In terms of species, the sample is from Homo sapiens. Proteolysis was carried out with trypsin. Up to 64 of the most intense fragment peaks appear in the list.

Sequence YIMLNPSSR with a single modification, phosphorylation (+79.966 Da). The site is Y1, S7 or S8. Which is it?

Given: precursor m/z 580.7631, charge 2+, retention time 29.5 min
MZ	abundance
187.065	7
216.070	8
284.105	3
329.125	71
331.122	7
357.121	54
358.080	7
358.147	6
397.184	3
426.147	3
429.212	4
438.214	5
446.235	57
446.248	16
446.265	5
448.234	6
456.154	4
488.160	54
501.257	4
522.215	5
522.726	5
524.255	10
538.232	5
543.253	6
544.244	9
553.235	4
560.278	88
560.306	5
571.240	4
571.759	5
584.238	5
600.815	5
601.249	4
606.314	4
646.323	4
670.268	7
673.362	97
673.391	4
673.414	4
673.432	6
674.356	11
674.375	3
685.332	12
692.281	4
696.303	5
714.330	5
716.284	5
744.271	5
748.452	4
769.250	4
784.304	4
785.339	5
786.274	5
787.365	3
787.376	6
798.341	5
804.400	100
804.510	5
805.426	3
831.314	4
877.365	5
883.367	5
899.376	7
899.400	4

Site assignment: Y1 (Y[Phospho]IMLNPSSR). For y5 at 560.278, y6 at 673.362 and y7 at 804.400, Y1 gives a match and placement on S7 gives none. Y1 fits y5 at 560.278, y6 at 673.362 and y7 at 804.400; the alternative, S8, fails to.

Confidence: confident, 99%
Labelled peaks:
804.400 → y7
673.362 → y6
560.278 → y5
329.125 → a2
446.235 → y4
488.160 → b3
357.121 → b2
899.376 → b7
787.376 → y7-NH3
543.253 → y5-NH3
571.759 → p-H2O++
429.212 → y4-NH3
601.249 → b4